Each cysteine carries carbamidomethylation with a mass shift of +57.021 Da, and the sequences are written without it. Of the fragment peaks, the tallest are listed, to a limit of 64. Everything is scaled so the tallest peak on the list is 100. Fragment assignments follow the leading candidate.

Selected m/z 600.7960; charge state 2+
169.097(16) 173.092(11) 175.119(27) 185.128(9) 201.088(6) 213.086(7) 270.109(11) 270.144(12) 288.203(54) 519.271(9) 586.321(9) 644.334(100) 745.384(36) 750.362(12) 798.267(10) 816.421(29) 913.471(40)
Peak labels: PA internal = 169.097 | a2 = 173.092 | y1 = 175.119 | b2 = 201.088 | b3-H2O = 270.109 | PAT internal = 270.144 | y2 = 288.203 | y6 = 644.334 | y7 = 745.384 | y8 = 816.421 | y9 = 913.471
Peptide call: EASPATPSGDLR (almost certain, 99%)
Modifications: none | Matched intensity: 86% | Neutral mass: 1199.577 Da | Order not shown by the fragments: E1-A2, P7-D10

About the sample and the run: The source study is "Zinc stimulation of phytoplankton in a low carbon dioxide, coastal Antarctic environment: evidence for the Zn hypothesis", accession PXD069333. The sample: organism: marine phytoplankton community (marine metagenome); material: seawater particulate biomass on GFF filter; setting: coastal Antarctic surface ocean, shipboard incubation. The protein sample was treated with trypsin for digestion. Mass spectrometer: Orbitrap Fusion.